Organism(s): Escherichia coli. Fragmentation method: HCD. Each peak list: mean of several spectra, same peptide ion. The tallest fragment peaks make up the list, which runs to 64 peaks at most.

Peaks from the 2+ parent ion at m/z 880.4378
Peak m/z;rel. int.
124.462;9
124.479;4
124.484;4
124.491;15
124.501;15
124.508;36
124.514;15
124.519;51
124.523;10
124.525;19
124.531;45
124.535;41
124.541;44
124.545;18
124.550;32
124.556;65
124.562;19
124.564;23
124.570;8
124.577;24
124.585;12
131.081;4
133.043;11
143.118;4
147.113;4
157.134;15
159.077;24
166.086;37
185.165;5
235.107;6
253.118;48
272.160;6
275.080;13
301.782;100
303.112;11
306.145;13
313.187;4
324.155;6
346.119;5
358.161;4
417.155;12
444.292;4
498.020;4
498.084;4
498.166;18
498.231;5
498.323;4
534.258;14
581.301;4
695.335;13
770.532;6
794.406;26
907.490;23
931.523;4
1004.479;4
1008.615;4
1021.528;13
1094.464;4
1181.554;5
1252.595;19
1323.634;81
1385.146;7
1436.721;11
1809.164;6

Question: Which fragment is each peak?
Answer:
imm C(cam): 133.043
y1+: 166.086
y2-H2O+: 235.107
y2+: 253.118
internal-IAS: 272.160
internal-C[+57.0215]AA: 303.112
y3-H2O+: 306.145
y3+: 324.155
internal-NC[+57.0215]A: 346.119
b3+: 358.161
internal-NC[+57.0215]AA: 417.155
b6+: 695.335
b7+: 794.406
b8+: 907.490
b9+: 1021.528
b10+: 1181.554
b11+: 1252.595
b12+: 1323.634
b13+: 1436.721

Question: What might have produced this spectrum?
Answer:
  LDEVTHVINC[+57.0215]AAIASF - 99%